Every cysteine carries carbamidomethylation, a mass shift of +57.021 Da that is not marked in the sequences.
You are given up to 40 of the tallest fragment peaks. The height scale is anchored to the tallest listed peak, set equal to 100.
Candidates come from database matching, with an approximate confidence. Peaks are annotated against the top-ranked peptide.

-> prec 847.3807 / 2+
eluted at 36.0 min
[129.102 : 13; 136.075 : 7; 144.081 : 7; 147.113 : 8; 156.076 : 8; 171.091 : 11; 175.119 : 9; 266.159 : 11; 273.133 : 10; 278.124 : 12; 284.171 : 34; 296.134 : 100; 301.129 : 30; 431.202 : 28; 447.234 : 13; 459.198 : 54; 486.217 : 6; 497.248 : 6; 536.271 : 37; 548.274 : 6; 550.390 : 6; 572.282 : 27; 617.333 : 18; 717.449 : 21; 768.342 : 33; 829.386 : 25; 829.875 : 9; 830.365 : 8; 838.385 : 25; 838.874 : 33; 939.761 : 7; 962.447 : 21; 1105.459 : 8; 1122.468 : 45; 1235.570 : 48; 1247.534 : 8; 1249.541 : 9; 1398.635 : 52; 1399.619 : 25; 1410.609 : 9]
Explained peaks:
- y1 +K, 147.113
- y2 +H, 284.171
- y3 +Y, 447.234
- y5 +GL, 617.333
- y8 +NAC, 962.447
- y9 +C, 1122.468
- y10 +L, 1235.570
- y11 +Y, 1398.635
- y12^2 +H, 768.342
- b3 +TGH, 296.134
- b4 +Y, 459.198
- b5 +L, 572.282
- b11, 1247.534
- b12 +Y, 1410.609
- y1-18, 129.102
- y2-18, 266.159
- y9-17, 1105.459
- b3-18, 278.124
- a4, 431.202
- precursor-18^2, 838.385
- precursor-17^2, 838.874
- internal HY-28, 273.133
- internal HY, 301.129
- immonium Y, 136.075
Interpretation: TGHYLCNACGLYHK
Posterior probability: 0.99
Alternative assignments: none
Formula: C73H108N22O21S2
Calculated monoisotopic mass: 1692.7501 Da
Order not shown by the fragments: T1-G2, N7-C9, G10-L11

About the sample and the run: The specimen is from Homo sapiens. Conditions of this sample: strain: K562; treatment: none (nuclear proteome); extract: nuclear extract, FASP digest; method: label-free, SAX fractionation; fraction: SAX pH 6. Fragment ions were generated by HCD.